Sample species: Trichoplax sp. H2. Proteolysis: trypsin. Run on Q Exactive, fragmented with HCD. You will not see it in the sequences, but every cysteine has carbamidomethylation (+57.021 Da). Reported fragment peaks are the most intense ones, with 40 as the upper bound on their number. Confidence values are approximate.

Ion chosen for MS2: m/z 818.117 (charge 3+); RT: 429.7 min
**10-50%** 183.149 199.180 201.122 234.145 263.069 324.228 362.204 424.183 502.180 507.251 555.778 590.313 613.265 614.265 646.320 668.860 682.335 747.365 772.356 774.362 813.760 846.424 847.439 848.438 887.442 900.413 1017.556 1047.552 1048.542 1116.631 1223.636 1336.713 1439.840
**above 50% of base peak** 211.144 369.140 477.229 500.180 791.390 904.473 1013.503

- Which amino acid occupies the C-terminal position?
  Lysine (K).

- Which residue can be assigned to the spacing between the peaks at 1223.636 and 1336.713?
  A difference of 113.077 is observed; it matches leucine or isoleucine (L/I), residue mass 113.084.

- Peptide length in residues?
  23 residues long.

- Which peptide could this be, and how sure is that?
  1. AIM[+15.9949]DPDLAGLPLLVLLNSIDQSK: secure

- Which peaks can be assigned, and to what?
  183.149 -> internal LP-CO, 201.122 -> internal SI, 211.144 -> internal LP, 234.145 -> y2, 263.069 -> internal M[+15.9949]D, 324.228 -> internal LPL, 362.204 -> y3, 477.229 -> y4, 590.313 -> y5, 772.356 -> b7, 774.362 -> y7-NH3, 791.390 -> y7, 887.442 -> y8-NH3, 900.413 -> b9, 904.473 -> y8, 1013.503 -> b10, 1017.556 -> y9, 1116.631 -> y10, 1223.636 -> b12, 1336.713 -> b13, 1439.840 -> y13

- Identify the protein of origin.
  ADP-ribosylation factor-like protein 15 (TRIADDRAFT_54332, B3RRR0, Trichoplax adhaerens), residues 130 to 152.

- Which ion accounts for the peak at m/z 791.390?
  Peak at m/z 791.390, assigned y7: the last 7 residues (NSIDQSK), charge 1+.